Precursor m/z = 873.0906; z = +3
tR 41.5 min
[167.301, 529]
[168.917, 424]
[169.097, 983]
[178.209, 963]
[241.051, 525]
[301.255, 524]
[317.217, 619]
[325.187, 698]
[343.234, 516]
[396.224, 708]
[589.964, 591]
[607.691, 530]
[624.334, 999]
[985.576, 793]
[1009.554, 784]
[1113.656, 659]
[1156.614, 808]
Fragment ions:
y3 +LGK	317.217
y9	1009.554
y10 +F	1156.614
b2 +AP	169.097
b4 +LN	396.224
b6 +LD	624.334
internal PLN	325.187
Candidate sequences: {"APLNLDPAM(+15.99)TEYEFANHIQELGK": 0.90}
Elemental formula: C116H177N29O38S
Theoretical neutral mass: 2616.2530 Da
Intensity explained: 48%
Protein match: Glycine dehydrogenase (decarboxylating) (gcvP, A5FMT0)
Measured neutral mass: 2616.250 Da
Order not fixed by the main ion series: A1-P2, L3-N4, L5-D6, P7-E13, A15-E20, L21-K23

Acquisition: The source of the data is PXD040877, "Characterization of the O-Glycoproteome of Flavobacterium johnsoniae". The sample was obtained from Flavobacterium johnsoniae UW101. Sample conditions: strain: UW101; extract: SDS-PAGE gel bands, trypsin digest. Cleavage enzyme: trypsin. Measured on Orbitrap Fusion Lumos.